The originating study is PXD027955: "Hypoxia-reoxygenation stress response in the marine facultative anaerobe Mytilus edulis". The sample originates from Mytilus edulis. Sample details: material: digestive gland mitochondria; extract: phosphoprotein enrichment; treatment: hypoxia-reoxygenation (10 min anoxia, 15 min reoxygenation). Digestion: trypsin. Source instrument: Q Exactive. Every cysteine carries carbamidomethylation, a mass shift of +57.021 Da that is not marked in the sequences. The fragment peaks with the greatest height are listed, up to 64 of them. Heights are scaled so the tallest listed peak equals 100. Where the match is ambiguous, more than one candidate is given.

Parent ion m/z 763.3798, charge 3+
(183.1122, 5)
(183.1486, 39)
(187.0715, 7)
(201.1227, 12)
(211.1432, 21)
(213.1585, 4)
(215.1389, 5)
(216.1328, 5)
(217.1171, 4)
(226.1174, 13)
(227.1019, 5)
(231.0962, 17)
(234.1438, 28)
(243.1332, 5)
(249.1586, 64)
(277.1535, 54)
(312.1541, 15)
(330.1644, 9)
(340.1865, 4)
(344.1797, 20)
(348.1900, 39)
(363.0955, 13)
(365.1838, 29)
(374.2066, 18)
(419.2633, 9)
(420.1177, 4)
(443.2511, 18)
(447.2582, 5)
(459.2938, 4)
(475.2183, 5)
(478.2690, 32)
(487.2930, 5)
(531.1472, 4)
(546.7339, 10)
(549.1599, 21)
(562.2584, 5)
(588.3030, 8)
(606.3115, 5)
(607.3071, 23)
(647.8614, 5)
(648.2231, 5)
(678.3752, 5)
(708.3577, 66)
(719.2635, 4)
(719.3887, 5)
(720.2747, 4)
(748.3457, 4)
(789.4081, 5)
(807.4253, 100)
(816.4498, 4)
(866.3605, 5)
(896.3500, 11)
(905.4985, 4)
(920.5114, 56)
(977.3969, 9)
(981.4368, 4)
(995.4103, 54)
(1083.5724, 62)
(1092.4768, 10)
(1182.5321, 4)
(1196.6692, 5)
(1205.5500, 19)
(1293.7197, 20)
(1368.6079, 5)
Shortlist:
#1 LYAVCSDGEPIYIVTELMSK, near certain, 99%
Formula: C102H162N22O33S2; Monoisotopic mass: 2287.1116 Da; Mass error: +2.6 ppm; Share of listed intensity explained: 85%; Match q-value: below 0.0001; From protein: Tyrosine-protein kinase (MEDL_6393, A0A8S3Q462); Protein's organism: Mytilus edulis; Observed mass: 2287.118 Da; Residues whose order the peaks leave open: L1-Y2, C5-G8, P10-I11, S19-K20
Peak identities:
ion	m/z
y2	234.14
y3	365.18
y4	478.27
y5	607.31
y6	708.36
y7	807.43
y8	920.51
y9	1083.57
b2	277.15
b3	348.19
b4	447.26
b8	866.36
b9	995.41
b11	1205.55
b12	1368.61
y2-H2O	216.13
y2-NH3	217.12
y7-H2O	789.41
b9-H2O	977.40
a2	249.16
a4	419.26
VT-H2O internal	183.11
PI-CO internal	183.15
GE internal	187.07
VT internal	201.12
PI internal	211.14
IV internal	213.16
EL-CO internal	215.14
EP internal	227.10
TE internal	231.10
EL internal	243.13
VTE-H2O internal	312.15
VTE internal	330.16
EPI internal	340.19
TEL internal	344.18
CSD internal	363.10
PIY internal	374.21
CSDG internal	420.12
IVTE internal	443.25
TELM internal	475.22
PIYI internal	487.29